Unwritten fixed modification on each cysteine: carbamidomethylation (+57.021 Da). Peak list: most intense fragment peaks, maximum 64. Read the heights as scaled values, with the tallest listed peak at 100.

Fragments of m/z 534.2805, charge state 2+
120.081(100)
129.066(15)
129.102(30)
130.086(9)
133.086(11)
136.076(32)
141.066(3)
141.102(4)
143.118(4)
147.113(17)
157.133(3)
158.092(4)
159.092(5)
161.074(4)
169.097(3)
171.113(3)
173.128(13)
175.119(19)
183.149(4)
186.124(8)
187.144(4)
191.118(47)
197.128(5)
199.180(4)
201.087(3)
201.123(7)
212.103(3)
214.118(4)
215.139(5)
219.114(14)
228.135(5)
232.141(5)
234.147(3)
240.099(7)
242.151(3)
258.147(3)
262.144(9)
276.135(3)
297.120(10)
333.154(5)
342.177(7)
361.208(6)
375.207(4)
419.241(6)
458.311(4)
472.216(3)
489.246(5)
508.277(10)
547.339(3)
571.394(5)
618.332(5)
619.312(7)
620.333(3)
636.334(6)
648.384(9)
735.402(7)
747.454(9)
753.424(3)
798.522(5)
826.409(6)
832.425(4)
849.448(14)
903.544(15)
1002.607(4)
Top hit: AFNVQFVDK (99%)
Error: +1.6 ppm; Explained intensity: 55%; Cleavages seen: 7 of 8; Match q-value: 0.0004
Identified fragments:
- imm(F), 120.081
- y1-H2O, 129.102
- y1-NH3, 130.086
- y1, 147.113
- int. NV-CO, 186.124
- a2, 191.118
- int. NV, 214.118
- b2, 219.114
- int. VQ, 228.135
- y2, 262.144
- int. QF, 276.135
- b3, 333.154
- int. NVQ, 342.177
- y3, 361.208
- int. FNVQ, 489.246
- y4, 508.277
- y5-H2O, 618.332
- y5-NH3, 619.312
- y5, 636.334
- y6, 735.402
- y7-NH3, 832.425
- y7, 849.448

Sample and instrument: Protease for the digest: trypsin. Note that the data were acquired on Q Exactive HF with HCD fragmentation.